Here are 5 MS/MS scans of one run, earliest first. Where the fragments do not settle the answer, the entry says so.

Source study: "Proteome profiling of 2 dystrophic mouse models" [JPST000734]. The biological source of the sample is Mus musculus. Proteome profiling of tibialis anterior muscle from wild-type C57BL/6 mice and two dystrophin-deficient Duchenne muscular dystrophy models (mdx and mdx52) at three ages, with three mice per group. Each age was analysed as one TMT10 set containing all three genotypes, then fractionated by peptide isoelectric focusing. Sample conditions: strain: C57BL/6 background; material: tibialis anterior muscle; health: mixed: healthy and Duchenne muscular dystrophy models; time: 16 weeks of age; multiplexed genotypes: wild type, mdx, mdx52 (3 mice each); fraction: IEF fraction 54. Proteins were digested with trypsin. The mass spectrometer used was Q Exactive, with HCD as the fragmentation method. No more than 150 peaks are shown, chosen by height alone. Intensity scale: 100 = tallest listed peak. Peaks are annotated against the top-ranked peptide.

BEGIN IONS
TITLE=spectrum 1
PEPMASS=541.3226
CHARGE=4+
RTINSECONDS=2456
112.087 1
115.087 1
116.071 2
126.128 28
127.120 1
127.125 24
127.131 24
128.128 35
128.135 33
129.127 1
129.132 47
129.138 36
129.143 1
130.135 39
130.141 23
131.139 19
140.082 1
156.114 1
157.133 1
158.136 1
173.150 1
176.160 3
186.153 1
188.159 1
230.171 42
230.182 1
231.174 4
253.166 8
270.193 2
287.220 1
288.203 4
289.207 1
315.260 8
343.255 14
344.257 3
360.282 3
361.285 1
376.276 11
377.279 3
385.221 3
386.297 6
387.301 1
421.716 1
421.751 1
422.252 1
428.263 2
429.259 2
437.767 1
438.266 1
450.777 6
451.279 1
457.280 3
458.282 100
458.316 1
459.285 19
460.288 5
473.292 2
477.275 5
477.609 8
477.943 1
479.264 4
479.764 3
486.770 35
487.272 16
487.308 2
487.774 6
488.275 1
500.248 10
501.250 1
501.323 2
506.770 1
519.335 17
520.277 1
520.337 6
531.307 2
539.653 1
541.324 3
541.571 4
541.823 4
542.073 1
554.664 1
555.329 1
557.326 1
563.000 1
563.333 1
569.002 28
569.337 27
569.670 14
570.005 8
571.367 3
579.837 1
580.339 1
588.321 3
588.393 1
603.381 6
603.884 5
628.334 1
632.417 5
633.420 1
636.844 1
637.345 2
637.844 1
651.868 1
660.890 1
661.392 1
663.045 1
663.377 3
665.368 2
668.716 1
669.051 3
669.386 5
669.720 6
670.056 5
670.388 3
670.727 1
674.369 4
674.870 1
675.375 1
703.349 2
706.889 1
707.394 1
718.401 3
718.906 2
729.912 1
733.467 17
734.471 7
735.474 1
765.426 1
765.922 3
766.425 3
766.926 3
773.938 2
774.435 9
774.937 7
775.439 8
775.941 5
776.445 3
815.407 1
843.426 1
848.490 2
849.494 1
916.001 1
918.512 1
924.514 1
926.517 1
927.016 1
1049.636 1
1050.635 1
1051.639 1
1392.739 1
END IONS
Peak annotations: [(376.276, "y1 +K[TMT6plex]"), (519.335, "y2 +E[Methyl]"), (632.417, "y3 +I"), (733.467, "y4 +T"), (848.490, "y5 +D"), (603.381, "y6^2+ +K[TMT6plex]"), (660.890, "y7^2+ +D"), (718.401, "y8^2+ +D"), (531.307, "y9^3+ +R"), (569.002, "y10^3+ +L"), (343.255, "b1 +[TMT6plex]-L"), (458.282, "b2 +D"), (571.367, "b3 +L"), (421.751, "b5^2+ +RD"), (479.264, "b6^2+ +D"), (477.275, "b8^3+ +K[TMT6plex]D"), (501.323, "y2-18"), (706.889, "b8-17^2+"), (315.260, "a1"), (541.324, "parent^4+"), (270.193, "internal LR"), (385.221, "internal DLR"), (473.292, "internal DK[TMT6plex]"), (500.248, "internal DLRD"), (588.321, "internal DDK[TMT6plex]"), (703.349, "internal DDK[TMT6plex]D"), (112.087, "imm R-17"), (230.171, "whole tag"), (126.128, "reporter"), (127.120, "reporter"), (127.125, "reporter"), (127.131, "reporter"), (128.128, "reporter"), (128.135, "reporter"), (129.127, "reporter"), (129.132, "reporter"), (129.138, "reporter"), (129.143, "reporter"), (130.135, "reporter"), (130.141, "reporter"), (131.139, "reporter"), (231.174, "whole tag isotope"), (344.257, "b1 isotope"), (377.279, "y1 isotope"), (422.252, "b5^2+ isotope"), (459.285, "b2 isotope"), (460.288, "b2 2nd isotope"), (477.609, "b8^3+ isotope"), (477.943, "b8^3+ 2nd isotope"), (479.764, "b6^2+ isotope"), (501.250, "internal DLRD isotope"), (520.337, "y2 isotope"), (541.571, "parent^4+ isotope"), (541.823, "parent^4+ 2nd isotope"), (542.073, "parent^4+ 3rd isotope"), (569.337, "y10^3+ isotope"), (569.670, "y10^3+ 2nd isotope"), (570.005, "y10^3+ 3rd isotope"), (603.884, "y6^2+ isotope"), (633.420, "y3 isotope"), (661.392, "y7^2+ isotope"), (707.394, "b8-17^2+ isotope"), (718.906, "y8^2+ isotope"), (734.471, "y4 isotope"), (735.474, "y4 2nd isotope"), (849.494, "y5 isotope")]
Top hit: [TMT6plex]-LDLRDDK[TMT6plex]DTIE[Methyl]K[TMT6plex] (very likely)
Mods: a TMT 6/10/11-plex tag on the N-terminus, a TMT 6/10/11-plex tag on K7, methylation on E11 and a TMT 6/10/11-plex tag on K12; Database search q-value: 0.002; Measured neutral mass: 2161.261 Da; Order not fixed by the main ion series: none

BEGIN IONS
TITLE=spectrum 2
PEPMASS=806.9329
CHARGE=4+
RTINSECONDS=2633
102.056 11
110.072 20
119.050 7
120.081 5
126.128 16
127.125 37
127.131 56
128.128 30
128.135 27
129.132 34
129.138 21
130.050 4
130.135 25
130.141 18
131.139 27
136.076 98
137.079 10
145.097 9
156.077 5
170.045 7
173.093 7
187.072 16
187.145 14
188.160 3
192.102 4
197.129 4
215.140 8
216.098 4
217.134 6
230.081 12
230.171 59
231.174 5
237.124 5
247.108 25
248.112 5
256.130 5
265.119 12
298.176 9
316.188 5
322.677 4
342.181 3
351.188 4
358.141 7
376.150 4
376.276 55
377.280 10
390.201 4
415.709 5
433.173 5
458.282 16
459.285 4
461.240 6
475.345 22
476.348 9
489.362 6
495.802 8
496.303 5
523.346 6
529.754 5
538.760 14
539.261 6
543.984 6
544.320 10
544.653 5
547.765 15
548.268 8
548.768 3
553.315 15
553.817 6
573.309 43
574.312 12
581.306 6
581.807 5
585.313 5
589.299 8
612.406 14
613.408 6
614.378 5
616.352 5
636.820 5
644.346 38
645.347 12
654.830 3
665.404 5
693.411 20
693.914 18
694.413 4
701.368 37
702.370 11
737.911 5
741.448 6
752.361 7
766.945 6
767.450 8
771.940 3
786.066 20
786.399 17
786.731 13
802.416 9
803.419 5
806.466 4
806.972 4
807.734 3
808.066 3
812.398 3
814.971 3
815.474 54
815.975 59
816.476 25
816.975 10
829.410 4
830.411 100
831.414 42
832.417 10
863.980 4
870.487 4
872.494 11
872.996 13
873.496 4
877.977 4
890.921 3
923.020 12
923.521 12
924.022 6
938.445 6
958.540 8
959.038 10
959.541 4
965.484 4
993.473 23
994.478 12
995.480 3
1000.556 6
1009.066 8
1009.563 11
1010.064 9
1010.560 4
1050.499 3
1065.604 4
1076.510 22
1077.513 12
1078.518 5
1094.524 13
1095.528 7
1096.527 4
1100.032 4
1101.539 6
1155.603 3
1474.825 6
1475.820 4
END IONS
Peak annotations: [(376.276, "y1 +K[TMT6plex]"), (475.345, "y2 +V"), (612.406, "y3 +H"), (741.448, "y4 +E"), (870.487, "y5 +E"), (614.378, "y6^2+ +K[TMT6plex]"), (693.411, "y8^2+ +GT"), (766.945, "y9^2+ +F"), (815.474, "y10^2+ +P"), (543.984, "y10^3+"), (872.494, "y11^2+ +N"), (923.020, "y12^2+ +T"), (958.540, "y13^2+ +A"), (1009.066, "y14^2+ +T"), (1065.604, "y15^2+ +I"), (458.282, "b1 +[TMT6plex]-K[Succinyl]"), (573.309, "b2 +D"), (644.346, "b3 +A"), (322.677, "b3^2+"), (701.368, "b4 +G"), (351.188, "b4^2+"), (830.411, "b5 +E"), (415.709, "b5^2+"), (993.473, "b6 +Y"), (1094.524, "b7 +T"), (547.765, "b7^2+"), (654.830, "b9^2+ +IT"), (863.980, "y11-17^2+"), (1000.556, "y14-17^2+"), (342.181, "b4-18^2+"), (812.398, "b5-18"), (1076.510, "b7-18"), (538.760, "b7-18^2+"), (616.352, "a3"), (802.416, "a5"), (965.484, "a6"), (145.097, "internal TA-28"), (173.093, "internal TA"), (187.072, "internal DA"), (187.145, "internal TI-28"), (197.129, "internal TI-18"), (215.140, "internal TI"), (216.098, "internal TN"), (237.124, "internal YT-28"), (247.108, "internal YT-18"), (265.119, "internal YT"), (298.176, "internal TIT-18"), (316.188, "internal TIT"), (102.056, "imm E"), (110.072, "imm H"), (120.081, "imm F"), (136.076, "imm Y"), (230.171, "whole tag"), (126.128, "reporter"), (127.125, "reporter"), (127.131, "reporter"), (128.128, "reporter"), (128.135, "reporter"), (129.132, "reporter"), (129.138, "reporter"), (130.135, "reporter"), (130.141, "reporter"), (131.139, "reporter"), (137.079, "imm Y isotope"), (231.174, "whole tag isotope"), (248.112, "internal YT-18 isotope"), (377.280, "y1 isotope"), (459.285, "b1 isotope"), (476.348, "y2 isotope"), (539.261, "b7-18^2+ isotope"), (544.320, "y10^3+ isotope"), (544.653, "y10^3+ 2nd isotope"), (548.268, "b7^2+ isotope"), (548.768, "b7^2+ 2nd isotope"), (574.312, "b2 isotope"), (613.408, "y3 isotope"), (645.347, "b3 isotope"), (693.914, "y8^2+ isotope"), (694.413, "y8^2+ 2nd isotope"), (702.370, "b4 isotope"), (767.450, "y9^2+ isotope"), (803.419, "a5 isotope"), (815.975, "y10^2+ isotope"), (816.476, "y10^2+ 2nd isotope"), (816.975, "y10^2+ 3rd isotope"), (831.414, "b5 isotope"), (832.417, "b5 2nd isotope"), (872.996, "y11^2+ isotope"), (873.496, "y11^2+ 2nd isotope"), (923.521, "y12^2+ isotope"), (924.022, "y12^2+ 2nd isotope"), (959.038, "y13^2+ isotope"), (959.541, "y13^2+ 2nd isotope"), (994.478, "b6 isotope"), (995.480, "b6 2nd isotope"), (1009.563, "y14^2+ isotope"), (1010.064, "y14^2+ 2nd isotope"), (1010.560, "y14^2+ 3rd isotope"), (1077.513, "b7-18 isotope"), (1078.518, "b7-18 2nd isotope"), (1095.528, "b7 isotope"), (1096.527, "b7 2nd isotope")]
Top hit: [TMT6plex]-K[Succinyl]DAGEYTITATNPFGTK[TMT6plex]EEHVK[TMT6plex] as its M+1 isotope (very likely)
Mods: a TMT 6/10/11-plex tag on the N-terminus, succinylation on K1, a TMT 6/10/11-plex tag on K17 and a TMT 6/10/11-plex tag on K22; Measured neutral mass: 3223.702 Da (M+1 peak); Order not fixed by the main ion series: G15-T16

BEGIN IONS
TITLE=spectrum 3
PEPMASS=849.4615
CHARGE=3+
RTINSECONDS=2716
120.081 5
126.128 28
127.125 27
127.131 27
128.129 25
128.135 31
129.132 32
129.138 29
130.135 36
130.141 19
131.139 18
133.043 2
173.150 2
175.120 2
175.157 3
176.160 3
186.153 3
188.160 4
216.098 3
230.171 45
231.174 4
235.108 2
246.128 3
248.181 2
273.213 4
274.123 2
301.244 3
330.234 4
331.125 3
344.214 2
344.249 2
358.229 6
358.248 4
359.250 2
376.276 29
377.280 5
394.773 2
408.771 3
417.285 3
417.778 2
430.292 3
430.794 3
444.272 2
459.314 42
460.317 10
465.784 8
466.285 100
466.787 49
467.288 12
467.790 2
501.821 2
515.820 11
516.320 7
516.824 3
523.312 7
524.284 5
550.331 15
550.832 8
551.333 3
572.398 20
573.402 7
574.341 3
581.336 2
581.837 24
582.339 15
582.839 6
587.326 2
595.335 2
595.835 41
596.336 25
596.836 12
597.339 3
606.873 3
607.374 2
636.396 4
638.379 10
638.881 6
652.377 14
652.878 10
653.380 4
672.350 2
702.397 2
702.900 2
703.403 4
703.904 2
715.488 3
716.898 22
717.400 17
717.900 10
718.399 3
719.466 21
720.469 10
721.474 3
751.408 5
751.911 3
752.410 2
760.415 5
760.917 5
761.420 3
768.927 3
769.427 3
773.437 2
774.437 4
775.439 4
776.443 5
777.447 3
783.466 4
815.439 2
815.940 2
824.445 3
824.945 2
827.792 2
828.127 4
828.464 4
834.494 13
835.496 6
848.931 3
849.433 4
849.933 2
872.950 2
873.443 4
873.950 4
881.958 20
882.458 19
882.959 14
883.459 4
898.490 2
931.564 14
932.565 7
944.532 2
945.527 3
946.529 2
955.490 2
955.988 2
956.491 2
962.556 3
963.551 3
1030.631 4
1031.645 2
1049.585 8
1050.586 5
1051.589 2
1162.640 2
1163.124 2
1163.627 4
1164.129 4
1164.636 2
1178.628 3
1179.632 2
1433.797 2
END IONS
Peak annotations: [(376.276, "y1 +K[TMT6plex]"), (523.312, "y2 +M[Oxidation]"), (636.396, "y3 +L"), (783.466, "y4 +F"), (898.490, "y5 +D"), (358.229, "b1 +[TMT6plex]-Q"), (715.488, "b2 +K[TMT6plex]"), (358.248, "b2^2+"), (408.771, "b3^2+ +T"), (931.564, "b4 +D"), (466.285, "b4^2+"), (1030.631, "b5 +V"), (515.820, "b5^2+"), (595.835, "b6^2+ +C[Carbamidomethyl]"), (652.377, "b7^2+ +L"), (716.898, "b8^2+ +E"), (760.415, "b9^2+ +S"), (824.445, "b10^2+ +Q"), (881.958, "b11^2+ +D"), (955.490, "b12^2+ +F"), (459.314, "y2-64"), (572.398, "y3-64"), (719.466, "y4-64"), (834.494, "y5-64"), (962.556, "y6-64"), (1049.585, "y7-64"), (1178.628, "y8-64"), (587.326, "b6-17^2+"), (751.408, "b9-18^2+"), (815.439, "b10-18^2+"), (872.950, "b11-18^2+"), (873.443, "b11-17^2+"), (330.234, "a1"), (827.792, "parent-64^3+"), (216.098, "internal SQ"), (246.128, "internal C[Carbamidomethyl]L-28"), (274.123, "internal C[Carbamidomethyl]L"), (331.125, "internal SQD"), (574.341, "internal K[TMT6plex]TD"), (120.081, "imm F"), (133.043, "imm C(cam)"), (230.171, "whole tag"), (126.128, "reporter"), (127.125, "reporter"), (127.131, "reporter"), (128.129, "reporter"), (128.135, "reporter"), (129.132, "reporter"), (129.138, "reporter"), (130.135, "reporter"), (130.141, "reporter"), (131.139, "reporter"), (231.174, "whole tag isotope"), (377.280, "y1 isotope"), (460.317, "y2-64 isotope"), (466.787, "b4^2+ isotope"), (467.288, "b4^2+ 2nd isotope"), (467.790, "b4^2+ 3rd isotope"), (516.320, "b5^2+ isotope"), (516.824, "b5^2+ 2nd isotope"), (573.402, "y3-64 isotope"), (596.336, "b6^2+ isotope"), (596.836, "b6^2+ 2nd isotope"), (597.339, "b6^2+ 3rd isotope"), (652.878, "b7^2+ isotope"), (653.380, "b7^2+ 2nd isotope"), (717.400, "b8^2+ isotope"), (717.900, "b8^2+ 2nd isotope"), (718.399, "b8^2+ 3rd isotope"), (720.469, "y4-64 isotope"), (721.474, "y4-64 2nd isotope"), (751.911, "b9-18^2+ isotope"), (752.410, "b9-18^2+ 2nd isotope"), (760.917, "b9^2+ isotope"), (761.420, "b9^2+ 2nd isotope"), (815.940, "b10-18^2+ isotope"), (824.945, "b10^2+ isotope"), (828.127, "parent-64^3+ isotope"), (828.464, "parent-64^3+ 2nd isotope"), (835.496, "y5-64 isotope"), (873.950, "b11-17^2+ isotope"), (882.458, "b11^2+ isotope"), (882.959, "b11^2+ 2nd isotope"), (883.459, "b11^2+ 3rd isotope"), (932.565, "b4 isotope"), (955.988, "b12^2+ isotope"), (956.491, "b12^2+ 2nd isotope"), (963.551, "y6-64 isotope"), (1050.586, "y7-64 isotope"), (1051.589, "y7-64 2nd isotope"), (1179.632, "y8-64 isotope")]
Top hit: [TMT6plex]-QK[TMT6plex]TDVC[Carbamidomethyl]LESQDFLM[Oxidation]K[TMT6plex] as its M+1 isotope (near certain)
Mods: a TMT 6/10/11-plex tag on the N-terminus, a TMT 6/10/11-plex tag on K2, carbamidomethylation on C6, oxidation on M14 and a TMT 6/10/11-plex tag on K15; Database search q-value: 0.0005; Measured neutral mass: 2545.363 Da (M+1 peak); Order not fixed by the main ion series: none

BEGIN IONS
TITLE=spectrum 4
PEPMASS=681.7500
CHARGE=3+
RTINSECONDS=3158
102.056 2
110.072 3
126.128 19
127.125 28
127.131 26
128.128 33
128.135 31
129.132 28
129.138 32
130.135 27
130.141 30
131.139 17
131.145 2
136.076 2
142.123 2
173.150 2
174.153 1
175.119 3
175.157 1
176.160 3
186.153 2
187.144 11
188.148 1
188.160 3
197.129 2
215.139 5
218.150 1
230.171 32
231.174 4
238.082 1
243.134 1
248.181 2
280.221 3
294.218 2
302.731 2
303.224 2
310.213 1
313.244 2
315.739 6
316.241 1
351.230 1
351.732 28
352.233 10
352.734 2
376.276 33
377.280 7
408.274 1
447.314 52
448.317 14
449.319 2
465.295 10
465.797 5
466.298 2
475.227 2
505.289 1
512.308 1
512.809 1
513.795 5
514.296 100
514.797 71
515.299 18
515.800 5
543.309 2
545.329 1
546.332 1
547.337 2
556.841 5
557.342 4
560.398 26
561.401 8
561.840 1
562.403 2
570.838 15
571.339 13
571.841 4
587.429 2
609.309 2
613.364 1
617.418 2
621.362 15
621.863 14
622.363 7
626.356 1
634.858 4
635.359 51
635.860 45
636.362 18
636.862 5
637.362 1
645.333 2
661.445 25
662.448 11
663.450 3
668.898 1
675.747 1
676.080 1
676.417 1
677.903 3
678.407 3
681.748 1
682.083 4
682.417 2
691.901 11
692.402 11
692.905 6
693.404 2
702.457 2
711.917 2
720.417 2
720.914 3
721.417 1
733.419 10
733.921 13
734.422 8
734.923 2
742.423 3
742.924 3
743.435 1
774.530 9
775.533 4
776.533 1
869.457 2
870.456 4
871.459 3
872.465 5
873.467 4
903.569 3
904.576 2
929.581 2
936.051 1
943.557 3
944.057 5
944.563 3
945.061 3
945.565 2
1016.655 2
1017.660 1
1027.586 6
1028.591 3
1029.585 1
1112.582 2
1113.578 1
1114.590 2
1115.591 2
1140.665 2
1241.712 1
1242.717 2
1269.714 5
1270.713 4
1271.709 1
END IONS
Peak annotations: [(376.276, "y1 +K[TMT6plex]"), (447.314, "y2 +A"), (560.398, "y3 +L"), (661.445, "y4 +T"), (774.530, "y5 +L"), (903.569, "y6 +E"), (1016.655, "y7 +L"), (587.429, "b1 +[TMT6plex]-K[TMT6plex]"), (294.218, "b1^2+"), (702.457, "b2 +D"), (351.732, "b2^2+"), (408.274, "b3^2+ +I"), (1027.586, "b5 +D[Dehydrated]D"), (514.296, "b5^2+"), (1140.665, "b6 +L"), (570.838, "b6^2+"), (1269.714, "b7 +E"), (635.359, "b7^2+"), (691.901, "b8^2+ +L"), (742.423, "b9^2+ +T"), (505.289, "b5-18^2+"), (626.356, "b7-18^2+"), (733.419, "b9-18^2+"), (1241.712, "a7"), (675.747, "parent-18^3+"), (676.080, "parent-17^3+"), (681.748, "parent^3+"), (187.144, "internal LT-28"), (197.129, "internal LT-18"), (215.139, "internal LT"), (243.134, "internal LE"), (102.056, "imm E"), (230.171, "whole tag"), (126.128, "reporter"), (127.125, "reporter"), (127.131, "reporter"), (128.128, "reporter"), (128.135, "reporter"), (129.132, "reporter"), (129.138, "reporter"), (130.135, "reporter"), (130.141, "reporter"), (131.139, "reporter"), (131.145, "reporter"), (188.148, "internal LT-28 isotope"), (231.174, "whole tag isotope"), (352.233, "b2^2+ isotope"), (352.734, "b2^2+ 2nd isotope"), (377.280, "y1 isotope"), (448.317, "y2 isotope"), (449.319, "y2 2nd isotope"), (514.797, "b5^2+ isotope"), (515.299, "b5^2+ 2nd isotope"), (515.800, "b5^2+ 3rd isotope"), (561.401, "y3 isotope"), (562.403, "y3 2nd isotope"), (571.339, "b6^2+ isotope"), (571.841, "b6^2+ 2nd isotope"), (635.860, "b7^2+ isotope"), (636.362, "b7^2+ 2nd isotope"), (636.862, "b7^2+ 3rd isotope"), (662.448, "y4 isotope"), (663.450, "y4 2nd isotope"), (676.417, "parent-17^3+ isotope"), (692.402, "b8^2+ isotope"), (692.905, "b8^2+ 2nd isotope"), (693.404, "b8^2+ 3rd isotope"), (733.921, "b9-18^2+ isotope"), (734.422, "b9-18^2+ 2nd isotope"), (734.923, "b9-18^2+ 3rd isotope"), (742.924, "b9^2+ isotope"), (775.533, "y5 isotope"), (776.533, "y5 2nd isotope"), (904.576, "y6 isotope"), (1017.660, "y7 isotope"), (1028.591, "b5 isotope"), (1029.585, "b5 2nd isotope"), (1242.717, "a7 isotope"), (1270.713, "b7 isotope"), (1271.709, "b7 2nd isotope")]
Top hit: [TMT6plex]-K[TMT6plex]DID[Dehydrated]DLELTLAK[TMT6plex] (toss-up); alternatively [TMT6plex]-K[TMT6plex]DIDD[Dehydrated]LELTLAK[TMT6plex] (toss-up)
Measured neutral mass: 2042.228 Da

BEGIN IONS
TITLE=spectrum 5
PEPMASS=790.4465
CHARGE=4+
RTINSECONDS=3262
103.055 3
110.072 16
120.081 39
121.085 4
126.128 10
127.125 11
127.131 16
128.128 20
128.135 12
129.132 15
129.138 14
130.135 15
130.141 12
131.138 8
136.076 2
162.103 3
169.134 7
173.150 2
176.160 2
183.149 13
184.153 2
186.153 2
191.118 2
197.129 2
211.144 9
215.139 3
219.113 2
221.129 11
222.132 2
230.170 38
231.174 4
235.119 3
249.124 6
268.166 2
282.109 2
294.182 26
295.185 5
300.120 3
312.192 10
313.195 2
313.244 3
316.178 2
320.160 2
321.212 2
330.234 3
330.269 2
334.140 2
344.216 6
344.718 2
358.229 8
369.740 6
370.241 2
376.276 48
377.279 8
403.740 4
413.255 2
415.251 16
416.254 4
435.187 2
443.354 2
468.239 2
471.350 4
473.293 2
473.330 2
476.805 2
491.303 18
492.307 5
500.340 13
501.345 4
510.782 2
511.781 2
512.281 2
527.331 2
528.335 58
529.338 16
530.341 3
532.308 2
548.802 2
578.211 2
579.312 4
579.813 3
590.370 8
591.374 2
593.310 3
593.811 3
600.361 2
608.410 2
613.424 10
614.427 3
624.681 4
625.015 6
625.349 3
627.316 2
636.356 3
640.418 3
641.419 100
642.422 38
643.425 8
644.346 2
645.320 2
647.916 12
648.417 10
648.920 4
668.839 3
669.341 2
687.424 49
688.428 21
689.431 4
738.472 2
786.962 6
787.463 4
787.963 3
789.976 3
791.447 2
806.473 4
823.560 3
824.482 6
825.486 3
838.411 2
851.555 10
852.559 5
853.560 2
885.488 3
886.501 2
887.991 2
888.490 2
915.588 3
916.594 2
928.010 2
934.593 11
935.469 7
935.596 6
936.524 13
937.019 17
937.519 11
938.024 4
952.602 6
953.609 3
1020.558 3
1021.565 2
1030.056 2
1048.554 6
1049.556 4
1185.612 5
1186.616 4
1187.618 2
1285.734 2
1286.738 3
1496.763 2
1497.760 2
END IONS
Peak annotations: [(376.276, "y1 +K[TMT6plex]"), (491.303, "y2 +D"), (590.370, "y3 +V"), (687.424, "y4 +P"), (344.216, "y4^2+"), (824.482, "y5 +H"), (647.916, "y7^2+ +K[TMT6plex]I"), (786.962, "y9^2+ +YN[Deamidated]"), (887.991, "y11^2+ +SD"), (936.524, "y12^2+ +P"), (624.681, "y12^3+"), (358.229, "b1 +[TMT6plex]-Q"), (415.251, "b2 +G"), (528.335, "b3 +L"), (641.419, "b4 +L"), (738.472, "b5 +P"), (851.555, "b6 +L"), (952.602, "b7 +T"), (1285.734, "b10 +FAD"), (473.293, "y2-18"), (806.473, "y5-18"), (403.740, "y5-18^2+"), (934.593, "b7-18"), (330.234, "a1"), (500.340, "a3"), (613.424, "a4"), (823.560, "a6"), (169.134, "internal PV-28"), (183.149, "internal LP-28"), (191.118, "internal FA-28"), (197.129, "internal PV"), (211.144, "internal LP"), (215.139, "internal LT"), (219.113, "internal FA"), (221.129, "internal TF-28"), (235.119, "internal HP"), (249.124, "internal TF"), (282.109, "internal DPS-18"), (294.182, "internal PLT-18"), (300.120, "internal DPS"), (312.192, "internal PLT"), (320.160, "internal TFA"), (334.140, "internal FAD"), (435.187, "internal TFAD"), (443.354, "internal K[TMT6plex]I-28"), (471.350, "internal K[TMT6plex]I"), (578.211, "internal PSDYN[Deamidated]"), (608.410, "internal K[TMT6plex]IH"), (636.356, "internal YN[Deamidated]K[TMT6plex]"), (645.320, "internal PLTFAD"), (935.469, "internal PSDYN[Deamidated]K[TMT6plex]"), (110.072, "imm H"), (120.081, "imm F"), (136.076, "imm Y"), (230.170, "whole tag"), (126.128, "reporter"), (127.125, "reporter"), (127.131, "reporter"), (128.128, "reporter"), (128.135, "reporter"), (129.132, "reporter"), (129.138, "reporter"), (130.135, "reporter"), (130.141, "reporter"), (131.138, "reporter"), (121.085, "imm F isotope"), (184.153, "internal LP-28 isotope"), (222.132, "internal TF-28 isotope"), (231.174, "whole tag isotope"), (295.185, "internal PLT-18 isotope"), (313.195, "internal PLT isotope"), (344.718, "y4^2+ isotope"), (377.279, "y1 isotope"), (416.254, "b2 isotope"), (492.307, "y2 isotope"), (501.345, "a3 isotope"), (529.338, "b3 isotope"), (530.341, "b3 2nd isotope"), (591.374, "y3 isotope"), (614.427, "a4 isotope"), (625.015, "y12^3+ isotope"), (625.349, "y12^3+ 2nd isotope"), (642.422, "b4 isotope"), (643.425, "b4 2nd isotope"), (648.417, "y7^2+ isotope"), (648.920, "y7^2+ 2nd isotope"), (688.428, "y4 isotope"), (689.431, "y4 2nd isotope"), (787.463, "y9^2+ isotope"), (787.963, "y9^2+ 2nd isotope"), (825.486, "y5 isotope"), (852.559, "b6 isotope"), (853.560, "b6 2nd isotope"), (888.490, "y11^2+ isotope"), (935.596, "b7-18 isotope"), (937.019, "y12^2+ isotope"), (937.519, "y12^2+ 2nd isotope"), (938.024, "y12^2+ 3rd isotope"), (953.609, "b7 isotope"), (1286.738, "b10 isotope")]
Top hit: [TMT6plex]-QGLLPLTFADPSDYN[Deamidated]K[TMT6plex]IHPVDK[TMT6plex] as its M+2 isotope (very likely)
Mods: a TMT 6/10/11-plex tag on the N-terminus, deamidation on N15, a TMT 6/10/11-plex tag on K16 and a TMT 6/10/11-plex tag on K22; Measured neutral mass: 3157.757 Da (M+2 peak); Order not fixed by the main ion series: F8-D10, S12-D13, Y14-N15, K16-I17